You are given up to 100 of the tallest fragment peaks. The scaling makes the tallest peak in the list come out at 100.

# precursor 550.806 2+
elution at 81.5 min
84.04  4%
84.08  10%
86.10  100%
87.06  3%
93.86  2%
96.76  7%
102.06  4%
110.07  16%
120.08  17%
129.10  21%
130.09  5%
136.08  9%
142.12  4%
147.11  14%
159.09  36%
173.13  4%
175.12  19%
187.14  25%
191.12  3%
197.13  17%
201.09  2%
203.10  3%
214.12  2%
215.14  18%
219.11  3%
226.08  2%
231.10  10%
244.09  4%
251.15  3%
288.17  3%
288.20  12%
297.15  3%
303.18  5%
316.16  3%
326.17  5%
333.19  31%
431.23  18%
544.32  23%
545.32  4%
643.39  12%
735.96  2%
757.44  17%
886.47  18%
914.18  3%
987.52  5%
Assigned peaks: 175.12 [y1], 303.18 [y2], 431.23 [y3], 544.32 [y4], 643.39 [y5], 757.44 [y6], 886.47 [y7], 987.52 [y8], 215.14 [b2], 197.13 [b2-H2O], 326.17 [b3-H2O], 187.14 [a2], 203.10 [internal-TE-CO], 214.12 [internal-NV], 226.08 [internal-EN-H2O], 231.10 [internal-TE], 244.09 [internal-EN], 84.04 [E-H2O immonium], 86.10 [L/I immonium], 87.06 [N immonium], 102.06 [E immonium]
Ranking:
  ITENVIQQR	very high
PTMs: none
Molecular formula: C46H81N15O16
Theoretical neutral mass: 1099.5986 Da
Explained intensity: 59%
From protein: Cytochrome P450 (TRIADDRAFT_56209, B3RXH3)
Protein positions: 261-269
Stretches of unproven order: none

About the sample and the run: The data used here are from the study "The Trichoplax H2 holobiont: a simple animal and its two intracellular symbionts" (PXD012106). Species: Trichoplax sp. H2. Conditions of this sample: material: whole animals. The digest was prepared with trypsin. The instrument in this experiment was Q Exactive; ions were fragmented by HCD.